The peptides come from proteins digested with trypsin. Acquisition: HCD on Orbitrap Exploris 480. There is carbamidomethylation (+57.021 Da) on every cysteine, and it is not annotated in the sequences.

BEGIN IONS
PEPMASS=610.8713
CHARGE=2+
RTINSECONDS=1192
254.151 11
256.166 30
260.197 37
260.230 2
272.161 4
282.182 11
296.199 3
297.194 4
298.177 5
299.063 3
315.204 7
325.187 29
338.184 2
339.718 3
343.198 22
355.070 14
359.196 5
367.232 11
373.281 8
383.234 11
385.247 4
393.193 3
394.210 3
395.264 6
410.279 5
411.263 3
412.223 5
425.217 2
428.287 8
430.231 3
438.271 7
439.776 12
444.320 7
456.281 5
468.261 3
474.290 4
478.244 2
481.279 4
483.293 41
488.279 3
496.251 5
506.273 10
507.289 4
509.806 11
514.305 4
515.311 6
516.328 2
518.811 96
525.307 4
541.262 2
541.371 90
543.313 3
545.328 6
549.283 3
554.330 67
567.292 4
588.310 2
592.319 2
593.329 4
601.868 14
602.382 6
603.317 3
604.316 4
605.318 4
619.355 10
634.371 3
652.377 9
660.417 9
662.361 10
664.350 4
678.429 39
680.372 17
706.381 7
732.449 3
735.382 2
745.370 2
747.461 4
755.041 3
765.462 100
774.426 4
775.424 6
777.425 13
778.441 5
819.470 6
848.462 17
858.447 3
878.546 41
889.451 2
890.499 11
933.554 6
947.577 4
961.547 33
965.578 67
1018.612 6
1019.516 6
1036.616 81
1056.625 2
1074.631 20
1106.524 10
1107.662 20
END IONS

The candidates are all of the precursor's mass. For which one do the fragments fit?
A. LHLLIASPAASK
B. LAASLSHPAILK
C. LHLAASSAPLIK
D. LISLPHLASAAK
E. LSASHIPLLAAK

The answer is LAASLSHPAILK, option B.

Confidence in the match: 0.99
Annotation: 765.462 (y7); 518.811 (y10 2+); 541.371 (y5); 1036.616 (y10); 965.578 (y9); 554.330 (y11 2+); 878.546 (y8); 483.293 (y9 2+); 678.429 (y6); 260.197 (y2); 961.547 (b10); 256.166 (b3); 325.187 (b4-H2O); 343.198 (b4); 1074.631 (b11); 1107.662 (y11); 680.372 (b7); 848.462 (b9); 601.868 (parent-H2O 2+); 777.425 (b8); 439.776 (y8 2+); 254.151 (int(ASL-H2O)); 383.234 (y7 2+); 282.182 (int(PAI)); 509.806 (y10-H2O 2+); 662.361 (b7-H2O); 652.377 (a7); 428.287 (a5); 373.281 (y3); 444.320 (y4); 315.204 (a4); 438.271 (b5-H2O); 933.554 (a10); 395.264 (int(PAIL)); 545.328 (y11-H2O 2+); 1018.612 (y10-H2O); 456.281 (b5); 525.307 (b6-H2O); 474.290 (y9-H2O 2+); 481.279 (b10 2+); 272.161 (int(ASL)); 543.313 (b6); 339.718 (y6 2+); 1056.625 (b11-H2O); 425.217 (int(SLSH)); 338.184 (int(LSH))